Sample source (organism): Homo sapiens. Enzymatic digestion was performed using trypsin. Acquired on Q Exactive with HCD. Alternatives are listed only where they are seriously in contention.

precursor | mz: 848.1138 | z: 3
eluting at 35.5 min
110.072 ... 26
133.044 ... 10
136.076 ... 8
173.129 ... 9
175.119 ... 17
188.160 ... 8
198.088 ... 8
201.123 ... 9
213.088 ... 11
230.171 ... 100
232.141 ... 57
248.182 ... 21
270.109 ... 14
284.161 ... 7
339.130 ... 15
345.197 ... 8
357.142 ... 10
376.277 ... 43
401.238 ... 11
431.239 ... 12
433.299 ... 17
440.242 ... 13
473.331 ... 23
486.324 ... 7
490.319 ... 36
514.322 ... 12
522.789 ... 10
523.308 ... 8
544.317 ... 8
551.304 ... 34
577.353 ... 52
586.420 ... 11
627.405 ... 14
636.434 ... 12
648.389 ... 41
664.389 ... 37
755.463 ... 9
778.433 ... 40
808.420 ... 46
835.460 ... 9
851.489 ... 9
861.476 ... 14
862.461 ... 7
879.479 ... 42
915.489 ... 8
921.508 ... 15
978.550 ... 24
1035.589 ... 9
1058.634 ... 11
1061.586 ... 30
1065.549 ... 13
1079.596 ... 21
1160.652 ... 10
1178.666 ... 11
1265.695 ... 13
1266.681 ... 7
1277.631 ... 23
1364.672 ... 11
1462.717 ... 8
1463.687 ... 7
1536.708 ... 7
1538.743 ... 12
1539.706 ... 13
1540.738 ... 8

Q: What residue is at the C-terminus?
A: K, that is, lysine.

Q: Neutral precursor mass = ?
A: A neutral mass of 2541.320 Da follows from (m/z − 1.00728) × 3.

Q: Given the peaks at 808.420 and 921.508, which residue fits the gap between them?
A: Taking the difference yields 113.088, in agreement with leucine or isoleucine (L/I), residue mass 113.084.

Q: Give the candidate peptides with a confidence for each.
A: [+229.1629]-TGYLNTVTVSPDGSLC[+57.0215]ASGGK[+229.1629], 99%

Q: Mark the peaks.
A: 133.04 imm(C(cam)) | 136.08 imm(Y) | 173.13 TV-CO internal | 201.12 TV internal | 213.09 PD internal | 230.17 tag ion | 270.11 PDG internal | 284.16 VSP internal | 357.14 SPDG internal | 376.28 y1 | 401.24 TVTV internal | 433.30 y2 | 490.32 y3 | 523.31 a3 | 551.30 b3 | 577.35 y4 | 648.39 y5 | 664.39 b4 | 778.43 b5 | 808.42 y6 | 851.49 a6 | 861.48 b6-H2O | 862.46 b6-NH3 | 879.48 b6 | 921.51 y7 | 978.55 b7 | 1061.59 b8-H2O | 1079.60 b8 | 1160.65 b9-H2O | 1178.67 b9 | 1265.70 b10 | 1277.63 y11 | 1364.67 y12

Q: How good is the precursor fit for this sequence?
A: Taking 848.1123 as the calculated m/z, the error equals +1.8 ppm.